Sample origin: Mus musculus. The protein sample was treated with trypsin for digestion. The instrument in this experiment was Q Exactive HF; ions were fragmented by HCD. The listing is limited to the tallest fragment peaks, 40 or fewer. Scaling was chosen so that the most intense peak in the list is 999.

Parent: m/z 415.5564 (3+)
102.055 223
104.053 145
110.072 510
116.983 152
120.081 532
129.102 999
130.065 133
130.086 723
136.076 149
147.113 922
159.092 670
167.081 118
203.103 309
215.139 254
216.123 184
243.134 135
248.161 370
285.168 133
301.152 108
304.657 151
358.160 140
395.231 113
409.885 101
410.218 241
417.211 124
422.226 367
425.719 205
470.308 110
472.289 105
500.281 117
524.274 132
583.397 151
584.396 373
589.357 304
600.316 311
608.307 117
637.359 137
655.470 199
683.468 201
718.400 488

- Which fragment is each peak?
  y1	147.113
y2	248.161
y3	395.231
y4	524.274
y5	637.359
b2	285.168
b3	422.226
b4	608.307
b4++	304.657
b6++	425.719
y1-H2O	129.102
y1-NH3	130.086
b3-NH3++	203.103
b6-NH3++	417.211
prec-NH3+++	409.885
internal-LE-CO	215.139
internal-LE	243.134
immonium E	102.055
immonium H	110.072
immonium F	120.081
immonium W	159.092

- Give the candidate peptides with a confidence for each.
  QRHWLEFTK
Match probability: 0.99

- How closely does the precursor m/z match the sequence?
  That is an error of +0.9 ppm, since the calculated m/z is 415.5560.

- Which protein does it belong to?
  FERM domain-containing protein 5 (Frmd5, Q6P5H6), residues 68 to 76.